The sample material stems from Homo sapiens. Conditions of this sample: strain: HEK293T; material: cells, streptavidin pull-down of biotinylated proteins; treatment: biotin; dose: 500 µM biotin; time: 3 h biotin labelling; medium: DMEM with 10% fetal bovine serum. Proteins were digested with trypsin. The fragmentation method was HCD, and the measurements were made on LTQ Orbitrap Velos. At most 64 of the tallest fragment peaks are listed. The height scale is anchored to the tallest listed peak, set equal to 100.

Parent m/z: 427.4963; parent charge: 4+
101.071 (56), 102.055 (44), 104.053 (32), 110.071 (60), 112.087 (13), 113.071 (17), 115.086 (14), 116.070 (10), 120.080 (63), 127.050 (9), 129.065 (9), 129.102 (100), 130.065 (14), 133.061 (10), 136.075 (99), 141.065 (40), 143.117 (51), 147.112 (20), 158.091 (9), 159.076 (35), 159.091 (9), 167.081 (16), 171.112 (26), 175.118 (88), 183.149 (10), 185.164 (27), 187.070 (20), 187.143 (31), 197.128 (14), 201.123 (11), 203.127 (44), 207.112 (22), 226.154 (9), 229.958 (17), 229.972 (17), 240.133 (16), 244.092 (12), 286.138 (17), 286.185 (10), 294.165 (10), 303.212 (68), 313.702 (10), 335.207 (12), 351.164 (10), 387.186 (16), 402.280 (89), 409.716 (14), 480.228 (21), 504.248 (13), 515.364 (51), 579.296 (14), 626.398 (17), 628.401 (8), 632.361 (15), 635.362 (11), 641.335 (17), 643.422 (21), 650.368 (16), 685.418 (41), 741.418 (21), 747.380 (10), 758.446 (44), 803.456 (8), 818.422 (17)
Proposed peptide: ADHRVVGTIDQLVKR 99%
Modified residues: none
Elemental formula: C73H127N25O22
Precursor mass error: -1.6 ppm
Cleavages seen: 9 of 14
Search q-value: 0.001
Taxon: Homo sapiens
Precursor neutral mass: 1705.956 Da
Stretches of unproven order: A1-D2, H3-R4, V6-I9
Labelled peaks: imm Q 101.07, imm H 110.07, imm R-NH3 112.09, y1-NH3 158.09, a2 159.08, y1 175.12, b2 187.07, y2-NH3 286.19, y2 303.21, y5-NH3++ 313.70, GTID internal 387.19, y3 402.28, b8-H2O++ 409.72, b4 480.23, y4 515.36, b5 579.30, y5-NH3 626.40, y5 643.42, y6-NH3 741.42, y6 758.45, b8-H2O 818.42